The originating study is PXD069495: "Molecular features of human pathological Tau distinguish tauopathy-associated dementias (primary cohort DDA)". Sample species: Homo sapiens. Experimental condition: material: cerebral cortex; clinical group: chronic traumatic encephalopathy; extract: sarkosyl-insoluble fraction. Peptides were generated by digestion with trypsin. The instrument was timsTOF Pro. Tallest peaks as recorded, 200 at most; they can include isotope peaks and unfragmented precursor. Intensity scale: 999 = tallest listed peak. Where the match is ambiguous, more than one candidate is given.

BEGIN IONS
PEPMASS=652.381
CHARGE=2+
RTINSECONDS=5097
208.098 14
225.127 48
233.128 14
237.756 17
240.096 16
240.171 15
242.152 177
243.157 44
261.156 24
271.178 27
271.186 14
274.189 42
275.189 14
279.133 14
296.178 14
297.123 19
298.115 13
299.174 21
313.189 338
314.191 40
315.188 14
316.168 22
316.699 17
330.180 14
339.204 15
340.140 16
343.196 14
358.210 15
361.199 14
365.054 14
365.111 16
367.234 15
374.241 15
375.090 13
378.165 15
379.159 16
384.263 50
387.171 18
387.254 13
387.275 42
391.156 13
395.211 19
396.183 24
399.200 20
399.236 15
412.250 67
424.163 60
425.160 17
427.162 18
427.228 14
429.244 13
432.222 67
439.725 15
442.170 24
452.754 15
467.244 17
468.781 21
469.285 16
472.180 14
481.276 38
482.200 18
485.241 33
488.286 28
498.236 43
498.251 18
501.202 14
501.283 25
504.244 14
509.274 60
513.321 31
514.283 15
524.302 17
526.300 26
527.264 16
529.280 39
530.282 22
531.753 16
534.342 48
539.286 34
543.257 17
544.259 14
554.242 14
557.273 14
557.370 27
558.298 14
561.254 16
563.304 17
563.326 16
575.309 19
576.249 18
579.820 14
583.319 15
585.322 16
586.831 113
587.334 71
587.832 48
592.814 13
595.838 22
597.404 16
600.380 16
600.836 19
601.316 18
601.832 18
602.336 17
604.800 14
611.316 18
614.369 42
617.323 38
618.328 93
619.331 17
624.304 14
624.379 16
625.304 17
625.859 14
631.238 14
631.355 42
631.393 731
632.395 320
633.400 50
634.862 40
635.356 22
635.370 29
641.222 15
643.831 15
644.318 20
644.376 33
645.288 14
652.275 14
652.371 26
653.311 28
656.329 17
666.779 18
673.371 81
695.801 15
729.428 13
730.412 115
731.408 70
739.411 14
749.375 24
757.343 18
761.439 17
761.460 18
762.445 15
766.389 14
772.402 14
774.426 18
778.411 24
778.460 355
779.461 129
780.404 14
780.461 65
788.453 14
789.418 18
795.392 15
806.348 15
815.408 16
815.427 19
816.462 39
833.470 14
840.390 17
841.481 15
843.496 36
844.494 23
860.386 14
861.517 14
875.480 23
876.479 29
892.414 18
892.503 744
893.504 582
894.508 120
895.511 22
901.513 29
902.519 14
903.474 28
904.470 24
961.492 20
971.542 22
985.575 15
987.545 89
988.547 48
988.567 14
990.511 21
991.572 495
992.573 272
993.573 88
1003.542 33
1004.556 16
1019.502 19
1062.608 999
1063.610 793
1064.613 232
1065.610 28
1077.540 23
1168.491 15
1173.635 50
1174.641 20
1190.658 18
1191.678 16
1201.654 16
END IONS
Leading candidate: LQAVNFPFLVR (confident, 99%)
Molecular formula: C63H98N16O14 | Intensity explained: 68% | Bonds covered: 9 of 10 | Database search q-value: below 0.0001 | Source protein: cAMP-dependent protein kinase catalytic subunit beta (PRKACB, P22694) | Precursor neutral mass: 1302.747 Da | Residues the ladder does not order: V10-R11
Peaks accounted for:
* 225.127 = b2-17
* 242.152 = b2
* 243.157 = b2 isotope
* 274.189 = y2
* 275.189 = y2 isotope
* 299.174 = int QAV
* 313.189 = b3
* 314.191 = b3 isotope
* 384.263 = a4
* 387.275 = y3
* 412.250 = b4
* 432.222 = int AVNF
* 509.274 = b5-17
* 526.300 = b5
* 534.342 = y4
* 595.838 = y10^2+
* 614.369 = y5-17
* 631.393 = y5
* 632.395 = y5 isotope
* 633.400 = y5 2nd isotope
* 656.329 = b6-17
* 673.371 = b6
* 761.439 = y6-17
* 762.445 = y6-17 isotope
* 778.460 = y6
* 779.461 = y6 isotope
* 780.461 = y6 2nd isotope
* 875.480 = y7-17
* 892.503 = y7
* 893.504 = y7 isotope
* 894.508 = y7 2nd isotope
* 895.511 = y7 3rd isotope
* 991.572 = y8
* 992.573 = y8 isotope
* 993.573 = y8 2nd isotope
* 1062.608 = y9
* 1063.610 = y9 isotope
* 1064.613 = y9 2nd isotope
* 1065.610 = y9 3rd isotope
* 1173.635 = y10-17
* 1174.641 = y10-17 isotope
* 1190.658 = y10